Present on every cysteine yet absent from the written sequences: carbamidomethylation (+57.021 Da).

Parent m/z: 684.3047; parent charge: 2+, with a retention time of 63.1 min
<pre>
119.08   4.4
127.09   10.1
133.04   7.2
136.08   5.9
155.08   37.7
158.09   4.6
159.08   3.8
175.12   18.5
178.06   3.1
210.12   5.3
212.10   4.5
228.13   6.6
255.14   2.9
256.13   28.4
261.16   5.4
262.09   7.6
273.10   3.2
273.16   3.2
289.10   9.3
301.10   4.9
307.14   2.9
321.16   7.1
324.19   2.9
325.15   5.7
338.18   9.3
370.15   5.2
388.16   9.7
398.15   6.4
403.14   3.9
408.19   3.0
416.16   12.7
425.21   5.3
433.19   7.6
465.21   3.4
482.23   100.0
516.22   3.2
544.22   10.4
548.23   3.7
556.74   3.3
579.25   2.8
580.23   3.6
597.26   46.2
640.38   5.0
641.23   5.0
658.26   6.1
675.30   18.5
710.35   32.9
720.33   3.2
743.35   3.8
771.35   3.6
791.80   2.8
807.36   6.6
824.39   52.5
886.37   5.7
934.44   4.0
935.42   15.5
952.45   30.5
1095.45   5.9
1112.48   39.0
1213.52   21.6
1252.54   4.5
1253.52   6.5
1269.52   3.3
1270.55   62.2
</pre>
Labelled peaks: [(175.12, "y1 +R"), (338.18, "y2 +Y"), (425.21, "y3 +S"), (482.23, "y4 +G"), (597.26, "y5 +D"), (710.35, "y6 +L"), (824.39, "y7 +N"), (952.45, "y8 +Q"), (1112.48, "y9 +C"), (556.74, "y9²⁺"), (1213.52, "y10 +T"), (1270.55, "y11 +G"), (155.08, "b2 +PG"), (256.13, "b3 +T"), (416.16, "b4 +C"), (544.22, "b5 +Q"), (658.26, "b6 +N"), (771.35, "b7 +L"), (886.37, "b8 +D"), (158.09, "y1-NH3"), (321.16, "y2-NH3"), (408.19, "y3-NH3"), (465.21, "y4-NH3"), (579.25, "y5-H2O"), (580.23, "y5-NH3"), (807.36, "y7-NH3"), (934.44, "y8-H2O"), (935.42, "y8-NH3"), (1095.45, "y9-NH3"), (548.23, "y9-NH3²⁺"), (1252.54, "y11-H2O"), (1253.52, "y11-NH3"), (398.15, "b4-H2O"), (641.23, "b6-NH3"), (127.09, "a2"), (228.13, "a3"), (388.16, "a4"), (516.22, "a5"), (743.35, "a7"), (675.30, "parent-H2O²⁺"), (159.08, "internal GT"), (262.09, "internal TC"), (289.10, "internal CQ"), (403.14, "internal CQN"), (133.04, "C(cam) immonium"), (136.08, "Y immonium")]
Interpretation: PGTCQNLDGSYR (99%)
Modified residues: only the fixed ones | Chemical formula: C55H86N18O21S | Calculated mass: 1366.5936 Da | Error: +0.9 ppm | Intensity explained: 90% | Backbone bonds with an ion: 11 of 11 | Protein: Fibrillin-1 (FBN1, P35555)

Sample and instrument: The material is from Homo sapiens. Ions fragmented via HCD.